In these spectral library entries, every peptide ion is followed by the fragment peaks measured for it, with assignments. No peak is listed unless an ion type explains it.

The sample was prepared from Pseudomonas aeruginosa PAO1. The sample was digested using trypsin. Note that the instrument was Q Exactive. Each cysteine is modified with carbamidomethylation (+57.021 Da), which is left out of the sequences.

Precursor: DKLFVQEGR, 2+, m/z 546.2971
mass 84.08 I 24 id immonium K-NH3
mass 86.10 I 60 id immonium L/I
mass 101.07 I 3 id immonium Q
mass 112.09 I 3 id immonium R-NH3
mass 120.08 I 14 id immonium F
mass 175.12 I 14 id y(1)+
mass 226.12 I 39 id b(2)-H2O+
mass 227.10 I 6 id b(2)-NH3+
mass 232.14 I 12 id y(2)+
mass 244.13 I 30 id b(2)+
mass 329.22 I 3 id a(3)+
mass 339.20 I 22 id b(3)-H2O+
mass 340.19 I 4 id b(3)-NH3+
mass 357.21 I 26 id b(3)+
mass 361.18 I 3 id y(3)+
mass 472.21 I 3 id y(4)-NH3+
mass 476.29 I 3 id a(4)+
mass 480.27 I 3 id y(8)-NH3++
mass 488.78 I 11 id y(8)++
mass 504.29 I 4 id b(4)+
mass 537.79 I 7 id p-NH3++
mass 588.31 I 44 id y(5)+
mass 735.38 I 100 id y(6)+
mass 848.46 I 71 id y(7)+
Assignment confidence: confident

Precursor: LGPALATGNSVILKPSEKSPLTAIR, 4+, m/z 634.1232
mass 175.12 I 42 id y(1)+
mass 226.12 I 53 id internal-GPA
mass 268.16 I 30 id b(3)+
mass 282.18 I 35 id internal-PAL
mass 311.21 I 47 id a(4)+
mass 335.71 I 49 id y(6)++
mass 339.20 I 54 id b(4)+
mass 424.29 I 29 id a(5)+
mass 452.28 I 27 id b(5)+
mass 460.28 I 41 id y(4)+
mass 573.37 I 27 id y(5)+
mass 591.59 I 34 id y(23)++++
mass 591.85 I 32 id y(23)++++ iso1
mass 599.84 I 86 id y(11)++
mass 663.89 I 31 id y(12)++
mass 670.42 I 98 id y(6)+
mass 671.06 I 29 id y(19)+++
mass 694.73 I 36 id y(20)+++
mass 720.44 I 27 id y(13)++
mass 757.46 I 67 id y(7)+
mass 776.97 I 100 id y(14)++
mass 826.51 I 37 id y(15)++
mass 870.02 I 33 id y(16)++
mass 955.55 I 45 id y(18)++
mass 1006.08 I 40 id y(19)++
mass 1041.59 I 33 id y(20)++
mass 1198.68 I 93 id y(11)+
Assignment confidence: confident

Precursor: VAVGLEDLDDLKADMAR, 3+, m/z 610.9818
mass 129.10 I 15 id internal-VG-CO
mass 143.12 I 80 id a(2)+
mass 157.10 I 7 id internal-VG
mass 171.11 I 89 id b(2)+
mass 175.12 I 17 id y(1)+
mass 228.13 I 9 id internal-AVG
mass 270.18 I 13 id b(3)+
mass 313.22 I 6 id internal-LKA
mass 341.22 I 7 id internal-AVGL
mass 377.20 I 29 id y(3)+
mass 402.72 I 6 id y(7)++
mass 415.18 I 10 id internal-GLED
mass 492.22 I 10 id y(4)+
mass 517.75 I 8 id y(9)++
mass 563.26 I 35 id y(5)+
mass 574.29 I 22 id y(10)++
mass 631.80 I 31 id y(11)++
mass 687.32 I 12 id y(12)-H2O++
mass 691.35 I 25 id y(6)+
mass 696.32 I 44 id y(12)++
mass 752.87 I 18 id y(13)++
mass 753.37 I 23 id y(13)++ iso1
mass 772.37 I 7 id y(14)-H2O++
mass 781.38 I 100 id y(14)++
mass 804.44 I 21 id y(7)+
mass 830.91 I 39 id y(15)++
mass 866.43 I 14 id y(16)++
mass 866.93 I 16 id y(16)++ iso1
mass 919.47 I 23 id y(8)+
mass 1034.49 I 34 id y(9)+
mass 1147.57 I 11 id y(10)+
mass 1262.61 I 23 id y(11)+
mass 1391.65 I 11 id y(12)+
Assignment confidence: confident

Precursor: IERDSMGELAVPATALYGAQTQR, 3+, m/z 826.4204
mass 175.12 I 3 id y(1)+
mass 185.13 I 2 id internal-LA
mass 252.13 I 11 id internal-PAT-H2O
mass 270.14 I 10 id internal-PAT
mass 300.15 I 2 id internal-GEL
mass 303.18 I 3 id y(2)+
mass 341.18 I 10 id internal-PATA
mass 404.23 I 6 id y(3)+
mass 412.21 I 1 id y(7)++
mass 454.27 I 10 id internal-PATAL
mass 459.70 I 7 id b(8)++
mass 516.25 I 13 id b(9)++
mass 532.28 I 6 id y(4)+
mass 542.76 I 2 id b(10)-H2O++
mass 551.76 I 8 id b(10)++
mass 603.32 I 9 id y(5)+
mass 617.33 I 4 id internal-PATALY
mass 629.83 I 6 id y(12)-H2O++
mass 638.84 I 11 id y(12)++
mass 643.32 I 2 id y(6)-NH3+
mass 660.34 I 50 id y(6)+
mass 688.37 I 2 id y(13)++
mass 732.34 I 3 id b(6)+
mass 789.36 I 3 id b(7)+
mass 823.41 I 53 id y(7)+
mass 890.40 I 2 id a(8)+
mass 918.40 I 30 id b(8)+
mass 936.49 I 27 id y(8)+
mass 1007.52 I 16 id y(9)+
mass 1031.48 I 10 id b(9)+
mass 1074.52 I 6 id a(10)+
mass 1102.52 I 50 id b(10)+
mass 1108.57 I 17 id y(10)+
mass 1173.59 I 26 id a(11)+
mass 1179.61 I 8 id y(11)+
mass 1201.59 I 68 id b(11)+
mass 1258.66 I 5 id y(12)-H2O+
mass 1259.65 I 6 id y(12)-NH3+
mass 1276.66 I 100 id y(12)+
mass 1369.68 I 2 id b(13)+
Assignment confidence: confident